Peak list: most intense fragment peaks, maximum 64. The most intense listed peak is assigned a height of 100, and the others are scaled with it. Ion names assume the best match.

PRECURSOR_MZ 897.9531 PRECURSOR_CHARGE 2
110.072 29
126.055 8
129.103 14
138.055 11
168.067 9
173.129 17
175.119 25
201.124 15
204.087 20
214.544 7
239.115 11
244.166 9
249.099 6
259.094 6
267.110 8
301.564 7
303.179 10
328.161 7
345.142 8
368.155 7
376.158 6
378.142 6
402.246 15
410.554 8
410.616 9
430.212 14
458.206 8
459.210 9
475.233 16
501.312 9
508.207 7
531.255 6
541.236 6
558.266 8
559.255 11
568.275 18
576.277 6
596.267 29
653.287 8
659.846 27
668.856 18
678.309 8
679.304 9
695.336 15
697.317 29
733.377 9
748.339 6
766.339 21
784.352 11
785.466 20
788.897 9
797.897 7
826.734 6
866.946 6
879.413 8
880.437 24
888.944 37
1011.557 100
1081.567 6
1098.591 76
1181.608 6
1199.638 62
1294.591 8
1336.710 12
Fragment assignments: 175.119 [y1 +R], 303.179 [y2 +Q], 402.246 [y3 +V], 501.312 [y4 +V], 785.466 [y7 +GNI], 1011.557 [y9 +PE], 1098.591 [y10 +S], 1199.638 [y11 +T], 1336.710 [y12 +H], 668.856 [y12²⁺], 733.377 [y13²⁺ +E], 797.897 [y14²⁺ +E], 201.124 [b2 +TV], 459.210 [b4 +EE], 596.267 [b5 +H], 697.317 [b6 +T], 784.352 [b7 +S], 1294.591 [b12], 1081.567 [y10-NH3], 659.846 [y12-H2O²⁺], 788.897 [y14-H2O²⁺], 679.304 [b6-H2O], 766.339 [b7-H2O], 173.129 [a2], 568.275 [a5], 888.944 [precursor-H2O²⁺], 239.115 [int. HT], 249.099 [int. EH-H2O], 259.094 [int. EE], 267.110 [int. EH], 368.155 [int. EHT], 110.072 [immonium H]
Sequence: TVEEHTSPEGNIVVQR
Certainty: very strong, 99%
Elemental formula: C75H123N23O28; Share of listed intensity explained: 69%

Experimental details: The analysed material came from Dreissena rostriformis bugensis. Sample details: material: digestive gland. The digest was prepared with trypsin. Instrument for these spectra: Q Exactive HF-X.